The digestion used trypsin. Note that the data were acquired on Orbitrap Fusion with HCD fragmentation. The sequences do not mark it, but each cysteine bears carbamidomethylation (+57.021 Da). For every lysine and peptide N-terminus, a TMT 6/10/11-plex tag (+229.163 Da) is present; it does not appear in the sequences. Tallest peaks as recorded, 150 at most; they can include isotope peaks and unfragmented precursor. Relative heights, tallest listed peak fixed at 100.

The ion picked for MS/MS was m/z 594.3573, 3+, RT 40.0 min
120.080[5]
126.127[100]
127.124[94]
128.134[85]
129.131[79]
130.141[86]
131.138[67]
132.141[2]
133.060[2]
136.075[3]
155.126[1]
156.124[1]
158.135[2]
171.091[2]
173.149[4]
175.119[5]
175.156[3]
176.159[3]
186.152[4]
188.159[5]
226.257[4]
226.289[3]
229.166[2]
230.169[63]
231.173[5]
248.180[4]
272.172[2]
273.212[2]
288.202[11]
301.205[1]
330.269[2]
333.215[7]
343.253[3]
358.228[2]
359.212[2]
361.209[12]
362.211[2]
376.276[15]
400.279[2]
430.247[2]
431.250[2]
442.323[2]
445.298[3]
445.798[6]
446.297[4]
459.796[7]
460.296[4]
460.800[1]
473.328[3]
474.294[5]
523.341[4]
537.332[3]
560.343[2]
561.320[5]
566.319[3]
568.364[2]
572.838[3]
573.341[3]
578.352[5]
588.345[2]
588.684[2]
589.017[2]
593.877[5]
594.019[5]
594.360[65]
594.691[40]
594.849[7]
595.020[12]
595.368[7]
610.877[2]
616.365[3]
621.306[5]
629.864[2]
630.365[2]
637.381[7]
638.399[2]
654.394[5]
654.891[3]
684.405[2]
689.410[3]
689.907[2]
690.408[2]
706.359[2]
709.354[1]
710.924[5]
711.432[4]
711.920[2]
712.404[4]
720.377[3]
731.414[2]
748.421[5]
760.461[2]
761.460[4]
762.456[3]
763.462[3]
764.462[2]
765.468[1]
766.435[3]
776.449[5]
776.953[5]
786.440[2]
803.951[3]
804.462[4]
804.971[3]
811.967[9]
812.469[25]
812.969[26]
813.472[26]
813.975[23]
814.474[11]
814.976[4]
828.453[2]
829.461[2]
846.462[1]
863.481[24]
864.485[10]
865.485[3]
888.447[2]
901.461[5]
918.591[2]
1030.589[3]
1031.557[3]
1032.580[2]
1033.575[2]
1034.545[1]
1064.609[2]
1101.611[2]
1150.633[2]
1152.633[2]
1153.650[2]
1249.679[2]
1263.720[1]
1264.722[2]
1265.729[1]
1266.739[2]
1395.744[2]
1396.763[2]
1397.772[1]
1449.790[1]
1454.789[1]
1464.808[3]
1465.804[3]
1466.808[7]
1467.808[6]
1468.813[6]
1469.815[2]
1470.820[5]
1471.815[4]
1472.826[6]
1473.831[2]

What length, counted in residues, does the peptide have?
Number of residues: 9.

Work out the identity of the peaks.
376.276 y1 | 523.341 y2 | 637.381 y3 | 766.435 y4 | 863.481 y5 | 610.877 y6^2 | 654.394 y7^2 | 710.924 y8^2 | 361.209 b1 | 474.294 b2 | 561.320 b3 | 918.591 b4 | 459.796 b4^2 | 572.838 b6^2 | 629.864 b7^2 | 748.421 y4-18 | 846.462 y5-17 | 333.215 a1 | 588.345 prec-18^3 | 588.684 prec-17^3 | 594.360 prec^3 | 120.080 immonium F | 230.169 tag ion | 126.127 reporter ion | 127.124 reporter ion | 128.134 reporter ion | 129.131 reporter ion | 130.141 reporter ion | 131.138 reporter ion | 132.141 reporter ion M+1 | 231.173 tag ion M+1 | 362.211 b1 M+1 | 460.296 b4^2 M+1 | 460.800 b4^2 M+2 | 573.341 b6^2 M+1 | 589.017 prec-17^3 M+1 | 594.691 prec^3 M+1 | 595.020 prec^3 M+2 | 630.365 b7^2 M+1 | 654.891 y7^2 M+1 | 711.432 y8^2 M+1 | 864.485 y5 M+1 | 865.485 y5 M+2

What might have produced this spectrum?
MLSKPENFK (99%)